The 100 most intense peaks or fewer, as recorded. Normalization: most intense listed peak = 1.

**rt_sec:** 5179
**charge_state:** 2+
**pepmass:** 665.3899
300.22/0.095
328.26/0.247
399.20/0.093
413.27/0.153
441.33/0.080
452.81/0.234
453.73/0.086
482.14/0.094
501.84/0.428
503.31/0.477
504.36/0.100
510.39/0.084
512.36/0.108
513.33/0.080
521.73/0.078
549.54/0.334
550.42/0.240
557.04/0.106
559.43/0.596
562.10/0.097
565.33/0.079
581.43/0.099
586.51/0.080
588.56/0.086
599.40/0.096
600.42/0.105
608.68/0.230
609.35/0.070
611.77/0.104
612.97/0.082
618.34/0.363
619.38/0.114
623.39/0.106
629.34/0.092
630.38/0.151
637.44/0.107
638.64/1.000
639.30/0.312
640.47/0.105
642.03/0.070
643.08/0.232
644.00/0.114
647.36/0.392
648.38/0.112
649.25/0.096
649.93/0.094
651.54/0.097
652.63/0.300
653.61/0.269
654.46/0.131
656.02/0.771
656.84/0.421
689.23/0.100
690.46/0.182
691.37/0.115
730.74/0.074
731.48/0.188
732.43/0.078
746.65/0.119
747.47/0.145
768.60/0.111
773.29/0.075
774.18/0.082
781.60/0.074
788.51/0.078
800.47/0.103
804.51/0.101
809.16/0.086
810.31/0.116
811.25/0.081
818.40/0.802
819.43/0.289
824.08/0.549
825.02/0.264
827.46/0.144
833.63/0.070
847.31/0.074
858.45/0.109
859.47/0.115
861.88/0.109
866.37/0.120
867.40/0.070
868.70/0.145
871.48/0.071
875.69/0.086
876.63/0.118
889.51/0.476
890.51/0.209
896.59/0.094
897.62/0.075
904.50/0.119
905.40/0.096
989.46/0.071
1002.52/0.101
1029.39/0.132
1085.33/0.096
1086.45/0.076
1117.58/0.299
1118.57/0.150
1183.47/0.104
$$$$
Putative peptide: IVDLASLDSIRK (confident, 99%)
Modified residues: none
Formula: C58H104N16O19
Intensity explained: 38%
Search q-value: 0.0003
Annotation: 300.22 (a3), 328.26 (b3), 413.27 (a4), 441.33 (b4), 501.84 (y9^2), 503.31 (y4), 504.36 (y4 13C), 512.36 (b5), 559.43 (y10^2), 599.40 (b6), 618.34 (y5), 619.38 (y5 13C), 656.02 (p-H2O^2), 731.48 (y6), 732.43 (y6 13C), 800.47 (y7-H2O), 818.40 (y7), 819.43 (y7 13C), 827.46 (b8), 871.48 (y8-H2O), 889.51 (y8), 890.51 (y8 13C), 1002.52 (y9), 1117.58 (y10), 1118.57 (y10 13C)

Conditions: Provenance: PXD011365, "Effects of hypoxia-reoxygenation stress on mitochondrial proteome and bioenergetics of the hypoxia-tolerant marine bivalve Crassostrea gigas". Species sampled: Magallana gigas. Experimental condition: material: gill mitochondria; extract: phosphoprotein-enriched mitochondrial proteins. Protease for the digest: trypsin. Fragmentation technique: CID. Fragment m/z values are accurate only to about 0.5.